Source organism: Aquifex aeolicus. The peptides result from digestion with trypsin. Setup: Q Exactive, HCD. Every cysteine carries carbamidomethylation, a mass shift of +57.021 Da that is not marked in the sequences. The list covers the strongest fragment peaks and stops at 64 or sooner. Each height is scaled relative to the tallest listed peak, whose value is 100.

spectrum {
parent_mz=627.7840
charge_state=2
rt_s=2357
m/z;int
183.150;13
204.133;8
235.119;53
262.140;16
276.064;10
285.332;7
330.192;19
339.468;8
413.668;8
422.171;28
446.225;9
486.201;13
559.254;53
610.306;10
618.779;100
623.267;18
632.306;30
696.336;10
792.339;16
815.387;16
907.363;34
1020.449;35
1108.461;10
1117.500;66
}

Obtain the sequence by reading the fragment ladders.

Charge 2+ and m/z 627.7840 put the neutral mass of the precursor at 1253.553 Da.

We read the y series from the C-terminus, starting from water plus a proton (19.018):
y2 262.140: +243.122 = a gap consistent with D + K, or R + S
y3 422.171: +160.031 = C(+57.02)
y5 632.306: +210.135 = a gap consistent with L/I + P
y6 792.339: +160.033 = C(+57.02)
y7 907.363: +115.024 = D
y8 1020.449: +113.086 = L/I
y9 1117.500: +97.051 = P
From the final y ion to the full peptide (MH+): 137.06 = H

b-ion series, N-terminus onward, starting at 1.007 (a proton):
b2 235.119: +234.112 = a gap consistent with A + Y, or F + S, or H + P
b ion 623.267: +388.148 = an unresolved gap
b ion 1108.461: +485.194 = an unresolved gap
Subtract the last b ion from the whole peptide (MH+, less water): 128.09 = K

Given the precursor mass, the b ion at 1108.461 and the y ion at 262.140 break bonds that are 115.03 apart: D

The steps fix HPLDC[gap 210.135]CDK, where a mass stands for residues that they leave open. L = Leu or Ile.

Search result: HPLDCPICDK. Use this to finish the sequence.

Gap 210.135 -> PI (210.137)
Calculated mass 1253.553 Da; observed 1253.553 Da.

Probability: 99%
Assigned peaks:
262.140 → y2
422.171 → y3
632.306 → y5
792.339 → y6
907.363 → y7
1020.449 → y8
1117.500 → y9
559.254 → y9++
235.119 → b2
623.267 → b5
1108.461 → b9
330.192 → b3-H2O
815.387 → b7-H2O
618.779 → prec-H2O++
276.064 → int DC
486.201 → int PLDC
696.336 → int PLDCPI